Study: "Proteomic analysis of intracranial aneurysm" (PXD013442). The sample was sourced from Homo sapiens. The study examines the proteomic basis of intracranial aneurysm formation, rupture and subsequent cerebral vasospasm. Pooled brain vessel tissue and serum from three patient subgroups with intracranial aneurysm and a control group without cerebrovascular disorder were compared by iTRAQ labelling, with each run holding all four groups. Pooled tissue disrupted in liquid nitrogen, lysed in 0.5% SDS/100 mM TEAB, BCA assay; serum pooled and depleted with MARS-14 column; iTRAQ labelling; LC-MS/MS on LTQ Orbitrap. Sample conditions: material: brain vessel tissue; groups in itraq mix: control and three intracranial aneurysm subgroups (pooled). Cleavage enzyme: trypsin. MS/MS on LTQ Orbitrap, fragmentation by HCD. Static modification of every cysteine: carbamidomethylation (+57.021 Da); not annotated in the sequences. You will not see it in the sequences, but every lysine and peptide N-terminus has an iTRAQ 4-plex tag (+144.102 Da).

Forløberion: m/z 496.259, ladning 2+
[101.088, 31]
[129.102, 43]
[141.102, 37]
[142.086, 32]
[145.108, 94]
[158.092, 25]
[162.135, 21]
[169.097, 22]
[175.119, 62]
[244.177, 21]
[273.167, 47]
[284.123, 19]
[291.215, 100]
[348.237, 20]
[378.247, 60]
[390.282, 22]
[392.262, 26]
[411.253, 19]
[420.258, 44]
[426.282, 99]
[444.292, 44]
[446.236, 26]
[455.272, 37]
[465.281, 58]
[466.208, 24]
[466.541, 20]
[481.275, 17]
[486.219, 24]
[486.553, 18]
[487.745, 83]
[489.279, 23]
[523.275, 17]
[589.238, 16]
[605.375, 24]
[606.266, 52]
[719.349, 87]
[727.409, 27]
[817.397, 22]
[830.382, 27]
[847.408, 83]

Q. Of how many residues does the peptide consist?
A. A total of 7 residues.

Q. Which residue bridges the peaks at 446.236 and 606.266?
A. A difference of 160.030 is observed; it matches cysteine (C) with carbamidomethylation, residue mass 160.031.

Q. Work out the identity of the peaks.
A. 145.108 -> intact tag; 158.092 -> y1-NH3; 175.119 -> y1; 273.167 -> b1; 446.236 -> y4; 487.745 -> prec-NH3++; 589.238 -> y5-NH3; 606.266 -> y5; 719.349 -> y6; 817.397 -> b6

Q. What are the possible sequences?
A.
1) QICVGDR (very high, 99%)

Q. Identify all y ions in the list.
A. y1, y4, y5 and y6.